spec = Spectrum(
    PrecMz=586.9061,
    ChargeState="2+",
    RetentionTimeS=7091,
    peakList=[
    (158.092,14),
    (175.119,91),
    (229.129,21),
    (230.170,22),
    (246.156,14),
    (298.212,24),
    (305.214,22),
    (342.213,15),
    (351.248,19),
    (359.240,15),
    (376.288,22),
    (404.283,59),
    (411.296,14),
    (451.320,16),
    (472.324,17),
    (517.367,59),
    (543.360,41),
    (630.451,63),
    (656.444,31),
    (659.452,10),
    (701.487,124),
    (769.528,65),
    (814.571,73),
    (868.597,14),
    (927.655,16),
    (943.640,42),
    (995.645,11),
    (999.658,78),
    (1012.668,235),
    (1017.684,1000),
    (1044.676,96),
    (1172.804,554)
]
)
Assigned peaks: y1 +R (175.12); y2 +A (246.16); y3 +L (359.24); y4 +L (472.32); y5 +A (543.36); y6 +I (656.44); y7 +L (769.53); b1 +[+304.2071]-V (404.28); b2 +L (517.37); b3 +I (630.45); b4 +A (701.49); b5 +L (814.57); b6 +L (927.66); y1-NH3 (158.09); y2-NH3 (229.13); y3-NH3 (342.21); a1 (376.29); precursor (1172.80); int(LIA) (298.21); int(LIAL) (411.30); whole tag (305.21)
Hits:
  [+304.2071]-VLIALLAR, probability 99%
PTMs: a TMTpro tag on the N-terminus | Precursor mass error: -0.1 ppm | Share of listed intensity explained: 47% | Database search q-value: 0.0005 | From protein: Procollagen galactosyltransferase 1 (Colgalt1, Q8K297) | Observed mass: 1171.798 Da

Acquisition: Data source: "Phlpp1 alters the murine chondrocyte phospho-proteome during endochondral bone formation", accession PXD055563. Species of origin: Mus musculus. Enzyme: trypsin. The instrument used was Orbitrap Fusion Lumos.